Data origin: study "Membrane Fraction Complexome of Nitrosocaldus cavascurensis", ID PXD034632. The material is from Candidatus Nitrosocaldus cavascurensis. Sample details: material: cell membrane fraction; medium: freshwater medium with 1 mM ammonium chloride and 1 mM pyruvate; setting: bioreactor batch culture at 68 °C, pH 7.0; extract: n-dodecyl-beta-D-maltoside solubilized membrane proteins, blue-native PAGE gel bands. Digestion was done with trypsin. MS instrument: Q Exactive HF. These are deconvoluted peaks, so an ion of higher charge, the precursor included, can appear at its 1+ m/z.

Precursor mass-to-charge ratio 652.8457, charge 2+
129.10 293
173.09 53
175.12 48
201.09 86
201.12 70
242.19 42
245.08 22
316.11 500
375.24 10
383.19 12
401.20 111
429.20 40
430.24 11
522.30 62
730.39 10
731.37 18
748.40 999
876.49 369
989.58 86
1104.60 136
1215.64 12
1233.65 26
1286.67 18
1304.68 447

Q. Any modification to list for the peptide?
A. No, there is none to report.

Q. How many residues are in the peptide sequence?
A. A total of 11 residues.

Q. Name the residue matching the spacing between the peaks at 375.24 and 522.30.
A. The gap equals 147.06 and corresponds to phenylalanine (F), which has a residue mass of 147.07.

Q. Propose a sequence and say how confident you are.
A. AEDIKPEFSIR
Match confidence: 0.99

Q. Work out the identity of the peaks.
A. 175.12 -> y1, 375.24 -> y3, 522.30 -> y4, 748.40 -> y6, 876.49 -> y7, 989.58 -> y8, 1104.60 -> y9, 1233.65 -> y10, 201.09 -> b2, 316.11 -> b3, 429.20 -> b4, 730.39 -> y6-H2O, 731.37 -> y6-NH3, 430.24 -> y7-NH3 2+, 1215.64 -> y10-H2O, 383.19 -> b7-H2O 2+, 173.09 -> a2, 401.20 -> a4, 1304.68 -> prec, 201.12 -> int. SI, 242.19 -> int. IK, 245.08 -> int. ED

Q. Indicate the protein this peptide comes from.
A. YNCE-like beta-propeller domain-containing protein (NCAV_0415, A0A2K5APS5), residues 442 to 452.